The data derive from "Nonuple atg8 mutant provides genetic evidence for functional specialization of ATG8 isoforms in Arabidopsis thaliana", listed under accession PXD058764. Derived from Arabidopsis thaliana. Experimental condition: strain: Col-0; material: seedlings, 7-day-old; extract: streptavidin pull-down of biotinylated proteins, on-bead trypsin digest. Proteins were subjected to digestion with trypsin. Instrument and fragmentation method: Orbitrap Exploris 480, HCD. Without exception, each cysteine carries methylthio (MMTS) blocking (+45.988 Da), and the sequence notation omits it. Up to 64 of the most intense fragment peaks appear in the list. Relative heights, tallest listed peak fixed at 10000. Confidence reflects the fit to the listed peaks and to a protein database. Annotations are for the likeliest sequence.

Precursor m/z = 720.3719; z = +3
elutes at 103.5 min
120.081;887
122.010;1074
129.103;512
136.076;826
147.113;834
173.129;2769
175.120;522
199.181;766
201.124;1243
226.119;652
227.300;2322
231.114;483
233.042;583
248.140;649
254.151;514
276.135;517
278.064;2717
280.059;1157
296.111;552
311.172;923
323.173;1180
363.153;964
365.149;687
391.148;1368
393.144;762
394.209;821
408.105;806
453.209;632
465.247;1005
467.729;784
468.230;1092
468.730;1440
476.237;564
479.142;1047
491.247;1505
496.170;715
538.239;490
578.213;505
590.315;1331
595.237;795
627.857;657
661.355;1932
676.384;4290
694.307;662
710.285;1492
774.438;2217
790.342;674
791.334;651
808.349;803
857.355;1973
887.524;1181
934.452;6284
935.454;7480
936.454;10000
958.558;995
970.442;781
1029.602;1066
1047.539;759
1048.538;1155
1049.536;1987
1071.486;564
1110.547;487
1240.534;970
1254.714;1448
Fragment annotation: y1 147.113 | y5 491.247 | y6 590.315 | y7 661.355 | y8 774.438 | y9 887.524 | y10 958.558 | y11 1029.602 | y13 1254.714 | y13++ 627.857 | y14++ 676.384 | b2 276.135 | b4 496.170 | b5 595.237 | b6 694.307 | b7 808.349 | y1-H2O 129.103 | b3-NH3 408.105 | b4-NH3 479.142 | b5-NH3 578.213 | b7-H2O 790.342 | a2 248.140 | int VNP 311.172 | int PPQ 323.173 | int PPQA 394.209 | int PPQAA 465.247 | Imm-F 120.081
Peptide candidates:
- QFCAVVNPPQAAILAVGSAEK, probability 0.99
Formula: C95H155N25O28S2; Calculated monoisotopic mass: 2158.0915 Da; Precursor mass error: +1.1 ppm; Intensity explained: 33%; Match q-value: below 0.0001; Precursor neutral mass: 2158.094 Da; Order not shown by the fragments: Q1-F2, C3-A4, P9-Q10, G17-E20